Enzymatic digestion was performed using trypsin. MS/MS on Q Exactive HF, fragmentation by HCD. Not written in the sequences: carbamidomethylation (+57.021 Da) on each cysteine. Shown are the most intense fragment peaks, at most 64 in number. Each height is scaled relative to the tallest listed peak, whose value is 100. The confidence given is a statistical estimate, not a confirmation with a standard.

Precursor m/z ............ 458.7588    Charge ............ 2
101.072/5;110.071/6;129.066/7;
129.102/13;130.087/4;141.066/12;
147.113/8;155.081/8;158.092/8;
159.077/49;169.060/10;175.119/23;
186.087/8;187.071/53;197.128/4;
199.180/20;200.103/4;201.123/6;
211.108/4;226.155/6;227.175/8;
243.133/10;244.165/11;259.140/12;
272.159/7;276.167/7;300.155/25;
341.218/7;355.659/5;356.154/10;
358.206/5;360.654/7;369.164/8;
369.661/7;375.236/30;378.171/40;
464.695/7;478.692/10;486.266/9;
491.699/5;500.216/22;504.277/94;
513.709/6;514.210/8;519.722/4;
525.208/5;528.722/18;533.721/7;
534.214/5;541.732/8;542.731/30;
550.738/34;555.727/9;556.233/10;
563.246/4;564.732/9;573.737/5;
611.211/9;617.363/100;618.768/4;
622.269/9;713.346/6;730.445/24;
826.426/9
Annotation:
- y1 +R, 175.119
- y2 +T, 276.167
- y3 +V, 375.236
- y4 +E, 504.277
- y5 +L, 617.363
- y6 +L, 730.445
- b2 +DA, 187.071
- b3 +L, 300.155
- y1-NH3, 158.092
- y2-NH3, 259.140
- y3-NH3, 358.206
- y4-H2O, 486.266
- b2-H2O, 169.060
- a2, 159.077
- a3, 272.159
- int LL-CO, 199.180
- int VT, 201.123
- int LL, 227.175
- int LE, 243.133
First choice: DALLEVTR - secure
Modified residues: none; Chemical formula: C39H69N11O14; Precursor mass error: +0.5 ppm